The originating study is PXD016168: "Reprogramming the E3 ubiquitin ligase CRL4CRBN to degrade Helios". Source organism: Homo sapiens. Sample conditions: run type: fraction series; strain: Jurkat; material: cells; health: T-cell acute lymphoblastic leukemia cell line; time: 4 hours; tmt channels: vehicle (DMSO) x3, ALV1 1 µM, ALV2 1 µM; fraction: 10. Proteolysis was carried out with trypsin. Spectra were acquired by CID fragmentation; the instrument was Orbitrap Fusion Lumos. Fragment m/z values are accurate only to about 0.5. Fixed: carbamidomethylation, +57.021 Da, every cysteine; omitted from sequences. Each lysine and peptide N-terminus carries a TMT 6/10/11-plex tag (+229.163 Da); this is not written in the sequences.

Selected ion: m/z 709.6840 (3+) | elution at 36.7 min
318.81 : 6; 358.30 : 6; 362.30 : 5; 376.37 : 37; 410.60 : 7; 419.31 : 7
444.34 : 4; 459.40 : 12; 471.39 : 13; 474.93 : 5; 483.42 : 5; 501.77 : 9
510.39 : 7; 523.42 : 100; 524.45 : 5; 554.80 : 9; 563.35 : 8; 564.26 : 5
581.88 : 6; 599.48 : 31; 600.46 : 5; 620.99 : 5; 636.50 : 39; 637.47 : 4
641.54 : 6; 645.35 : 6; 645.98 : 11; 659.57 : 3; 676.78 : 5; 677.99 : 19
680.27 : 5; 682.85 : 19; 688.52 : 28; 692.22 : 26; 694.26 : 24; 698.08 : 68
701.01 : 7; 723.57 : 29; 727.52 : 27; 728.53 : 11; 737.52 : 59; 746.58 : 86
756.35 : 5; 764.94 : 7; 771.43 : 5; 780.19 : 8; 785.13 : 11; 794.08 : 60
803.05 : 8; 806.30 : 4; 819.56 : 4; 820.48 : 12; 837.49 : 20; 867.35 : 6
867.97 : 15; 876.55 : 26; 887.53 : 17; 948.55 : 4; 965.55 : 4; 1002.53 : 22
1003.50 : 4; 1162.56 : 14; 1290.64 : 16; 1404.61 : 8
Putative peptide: QLQQCDCQNSLM(+15.99)K - 0.99
Mods: oxidation on M12
Formula: C80[13C]8H149N23[15N]2O29S3
Calculated mass: 2126.0324 Da
Share of listed intensity explained: 70%
Bonds covered: 11 of 12
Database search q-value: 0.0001
Measured neutral mass: 2126.030 Da
Order not fixed by the main ion series: Q1-L2
Interpreted peaks: 318.81 y3++, 362.30 y4++, 376.37 y1, 419.31 y5++, 471.39 b2, 483.42 y6++, 501.77 b6++, 523.42 y2, 524.45 y2 isotope, 563.35 y7++, 581.88 b7++, 599.48 b3, 600.46 b3 isotope, 620.99 y8++, 636.50 y3, 637.47 y3 isotope, 645.98 b8++, 701.01 y9++, 723.57 y4, 727.52 b4, 728.53 b4 isotope, 737.52 b10-H2O++, 746.58 b10++, 764.94 y10++, 794.08 b11-H2O++, 803.05 b11++, 819.56 y5-H2O, 820.48 y5-NH3 or y11-NH3++, 837.49 y5, 876.55 b12++ or y12-H2O++, 887.53 b5, 948.55 y6-NH3, 965.55 y6, 1002.53 b6, 1003.50 b6 isotope, 1162.56 b7, 1290.64 b8, 1404.61 b9